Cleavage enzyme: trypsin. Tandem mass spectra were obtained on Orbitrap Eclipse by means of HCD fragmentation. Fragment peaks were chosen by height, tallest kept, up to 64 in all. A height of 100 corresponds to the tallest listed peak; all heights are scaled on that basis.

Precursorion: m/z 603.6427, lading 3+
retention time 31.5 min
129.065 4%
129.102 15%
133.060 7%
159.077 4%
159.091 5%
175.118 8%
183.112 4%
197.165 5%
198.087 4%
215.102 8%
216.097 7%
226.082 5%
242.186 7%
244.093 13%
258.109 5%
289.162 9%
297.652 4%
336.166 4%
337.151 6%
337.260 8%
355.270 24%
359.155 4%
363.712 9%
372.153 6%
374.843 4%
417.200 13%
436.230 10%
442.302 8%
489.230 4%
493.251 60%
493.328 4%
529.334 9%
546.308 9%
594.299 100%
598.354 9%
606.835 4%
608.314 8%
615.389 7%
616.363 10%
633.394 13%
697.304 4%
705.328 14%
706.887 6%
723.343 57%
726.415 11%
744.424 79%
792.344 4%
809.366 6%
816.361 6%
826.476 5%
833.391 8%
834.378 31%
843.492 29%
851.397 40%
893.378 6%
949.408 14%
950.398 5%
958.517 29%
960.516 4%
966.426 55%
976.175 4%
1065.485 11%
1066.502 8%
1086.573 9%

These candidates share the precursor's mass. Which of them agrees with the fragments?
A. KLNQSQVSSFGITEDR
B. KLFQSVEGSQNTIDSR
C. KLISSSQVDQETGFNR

(C)
The counts of b and y ions that match are 2 for A, 3 for B and 20 for C.

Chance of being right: 0.99
Assignments: internal-TG = 159.077, y1 = 175.118, internal-SQ-H2O = 198.087, internal-VD = 215.102, internal-SQ = 216.097, b2 = 242.186, internal-DQ = 244.093, internal-QE = 258.109, y2 = 289.162, y5 2+ = 297.652, b3-H2O = 337.260, b3 = 355.270, internal-QET = 359.155, b7-H2O 2+ = 363.712, y7-H2O 2+ = 417.200, y3 = 436.230, b4 = 442.302, y4 = 493.251, b5 = 529.334, y5 = 594.299, b6-H2O = 598.354, b11 2+ = 608.314, b6 = 616.363, y6-H2O = 705.328, y6 = 723.343, b7-H2O = 726.415, b7 = 744.424, y7-H2O = 833.391, y7-NH3 = 834.378, b8 = 843.492, y7 = 851.397, y8-NH3 = 949.408, b9 = 958.517, y8 = 966.426, y9 = 1065.485, b10 = 1086.573